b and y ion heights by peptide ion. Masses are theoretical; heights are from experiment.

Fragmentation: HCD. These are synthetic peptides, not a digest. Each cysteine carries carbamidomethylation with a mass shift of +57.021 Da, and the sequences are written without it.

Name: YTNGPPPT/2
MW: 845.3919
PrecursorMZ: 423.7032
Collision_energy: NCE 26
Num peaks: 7
217.1183 19 y2
265.1183 100 b2
314.1711 9 y3
411.2238 6 y4
436.1827 14 b4
533.2354 10 b5
630.2882 18 b6

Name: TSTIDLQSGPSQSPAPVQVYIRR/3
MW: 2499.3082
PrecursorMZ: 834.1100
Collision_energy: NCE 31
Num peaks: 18
175.1190 12 y1
189.0870 10 b2
290.1347 11 b3
403.2187 4 b4
515.8115 6 y8 2+
518.2457 6 b5
599.8564 7 y10 2+
631.3297 3 b6
643.3724 10 y11 2+
707.4017 4 y12 2+
799.4441 31 y14 2+
827.9548 58 y15 2+
871.4708 100 y16 2+
935.5001 59 y17 2+
992.0422 42 y18 2+
1049.5557 62 y19 2+
1106.0977 18 y20 2+
1156.6215 11 y21 2+

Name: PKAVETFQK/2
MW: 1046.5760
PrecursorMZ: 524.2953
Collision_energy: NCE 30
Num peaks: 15
147.1128 26 y1
226.1550 41 b2
275.1714 10 y2
297.1921 12 b3
396.2605 4 b4
422.2398 6 y3
475.7689 34 y8 2+
523.2875 11 y4
525.3031 6 b5
652.3301 18 y5
751.3985 20 y6
773.4192 8 b7
822.4356 100 y7
901.4778 10 b8
950.5306 15 y8

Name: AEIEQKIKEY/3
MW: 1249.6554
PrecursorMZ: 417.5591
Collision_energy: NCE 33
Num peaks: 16
182.0812 100 y1
201.0870 62 b2
311.1237 8 y2
314.1711 3 b3
340.7025 2 y5 2+
404.7318 5 y6 2+
439.2187 68 y3
443.2137 3 b4
469.2531 18 y7 2+
525.7951 37 y8 2+
535.2980 2 b9 2+
552.3028 34 y4
590.3164 8 y9 2+
680.3978 37 y5
808.4564 19 y6
937.4989 28 y7

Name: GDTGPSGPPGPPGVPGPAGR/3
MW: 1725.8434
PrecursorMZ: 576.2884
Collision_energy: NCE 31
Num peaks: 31
173.0557 1 b2
175.1190 2 y1
200.6188 6 y4 2+
232.1404 1 y2
277.6559 43 y6 2+
303.1775 1 y3
327.1901 1 y7 2+
331.1248 1 b4
400.2303 11 y4
404.2272 2 y9 2+
452.7536 12 y10 2+
457.2518 18 y5
481.2643 1 y11 2+
515.2096 1 b6
529.7907 1 y12 2+
554.3045 100 y6
572.2311 1 b7
578.3171 4 y13 2+
606.8278 1 y14 2+
653.3729 1 y7
669.2839 1 b8
698.8702 1 y16 2+
710.3944 5 y8
766.3366 1 b9
807.4471 26 y9
823.3581 7 b10
920.4108 1 b11
961.5214 2 y11
1074.4851 3 b13
1173.5535 3 b14
1212.6484 1 y14

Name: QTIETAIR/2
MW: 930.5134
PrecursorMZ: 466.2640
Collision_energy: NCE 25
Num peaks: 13
175.1190 23 y1
230.1135 16 b2
230.6475 1 y4 2+
288.2030 13 y2
295.1689 1 y5 2+
351.7109 10 y6 2+
359.2401 34 y3
402.2347 1 y7 2+
460.2878 99 y4
472.2402 1 b4
589.3304 100 y5
702.4145 62 y6
803.4622 12 y7

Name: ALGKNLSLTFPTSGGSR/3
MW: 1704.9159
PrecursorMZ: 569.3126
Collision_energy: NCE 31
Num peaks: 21
175.1190 1 y1
185.1284 6 b2
242.1499 1 b3
319.1725 1 y3
331.1668 37 y7 2+
342.7056 1 b7 2+
376.1939 6 y4
404.7010 6 y8 2+
449.7715 3 b9 2+
463.2259 16 y5
484.2878 1 b5
564.2736 21 y6
597.3719 5 b6
661.3264 100 y7
684.4039 6 b7
761.4046 2 y15 2+
797.4880 7 b8
808.3948 11 y8
898.5356 11 b9
909.4424 6 y9
1045.6040 4 b10

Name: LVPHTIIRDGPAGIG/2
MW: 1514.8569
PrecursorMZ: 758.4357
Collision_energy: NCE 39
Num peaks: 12
189.1234 2 y2
213.1598 9 b2
414.2347 4 y5
471.2562 3 y6
603.8331 10 y12 2+
652.3595 4 y13 2+
742.3842 10 y8
855.4683 24 y9
968.5524 35 y10
1069.6000 100 y11
1206.6589 17 y12
1303.7117 21 y13

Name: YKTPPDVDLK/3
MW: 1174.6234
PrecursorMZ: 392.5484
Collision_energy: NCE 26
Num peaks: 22
147.1128 37 y1
237.6497 7 y4 2+
245.6366 7 b4 2+
260.1969 100 y2
292.1656 37 b2
294.1630 2 b5 2+
343.6896 6 y6 2+
351.6765 15 b6 2+
375.2238 46 y3
392.2160 32 y7 2+
393.2133 57 b3
401.2107 1 b7 2+
442.7398 2 y8 2+
474.2922 51 y4
490.2660 33 b4
506.7873 9 y9 2+
589.3192 85 y5
686.3719 66 y6
702.3457 22 b6
783.4247 21 y7
884.4724 4 y8
916.4411 2 b8